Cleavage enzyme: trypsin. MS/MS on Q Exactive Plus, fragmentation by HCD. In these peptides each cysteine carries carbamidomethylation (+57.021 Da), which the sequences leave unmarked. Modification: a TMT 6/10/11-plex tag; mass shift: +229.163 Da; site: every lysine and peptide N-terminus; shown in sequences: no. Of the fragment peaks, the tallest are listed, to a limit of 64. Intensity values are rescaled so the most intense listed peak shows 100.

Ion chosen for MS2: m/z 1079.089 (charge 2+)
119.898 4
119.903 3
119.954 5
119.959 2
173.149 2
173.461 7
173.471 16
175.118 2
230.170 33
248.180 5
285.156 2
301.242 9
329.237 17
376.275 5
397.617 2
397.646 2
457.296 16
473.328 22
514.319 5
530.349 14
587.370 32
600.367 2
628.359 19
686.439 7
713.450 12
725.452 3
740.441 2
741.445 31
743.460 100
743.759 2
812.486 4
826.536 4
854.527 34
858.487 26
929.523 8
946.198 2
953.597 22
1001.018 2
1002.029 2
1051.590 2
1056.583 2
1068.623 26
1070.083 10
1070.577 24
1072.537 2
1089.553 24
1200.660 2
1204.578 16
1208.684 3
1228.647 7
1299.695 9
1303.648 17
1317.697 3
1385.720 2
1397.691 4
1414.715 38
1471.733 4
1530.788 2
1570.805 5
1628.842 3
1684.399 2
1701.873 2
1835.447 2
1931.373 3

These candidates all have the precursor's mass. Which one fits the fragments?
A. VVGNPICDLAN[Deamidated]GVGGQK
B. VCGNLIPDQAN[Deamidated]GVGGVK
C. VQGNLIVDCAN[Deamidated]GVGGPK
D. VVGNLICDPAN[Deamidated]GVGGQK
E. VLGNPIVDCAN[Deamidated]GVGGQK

Best fit: C

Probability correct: 0.99
Explained peaks: tag ion at 230.170; GNL internal at 285.156; a1 at 301.242; b1 at 329.237; y1 at 376.275; b2 at 457.296; y2 at 473.328; b3 at 514.319; y3 at 530.349; y4 at 587.370; a4 at 600.367; b4 at 628.359; y5 at 686.439; a5 at 713.450; b5 at 741.445; y6 at 743.460; a6 at 826.536; b6 at 854.527; y7 at 858.487; y8 at 929.523; b7 at 953.597; b8-17 at 1051.590; b8 at 1068.623; precursor-18^2 at 1070.083; precursor-17^2 at 1070.577; y9 at 1089.553; a9 at 1200.660; y10 at 1204.578; b9 at 1228.647; b10 at 1299.695; y11 at 1303.648; b11-17 at 1397.691; b11 at 1414.715; b12 at 1471.733; b13 at 1570.805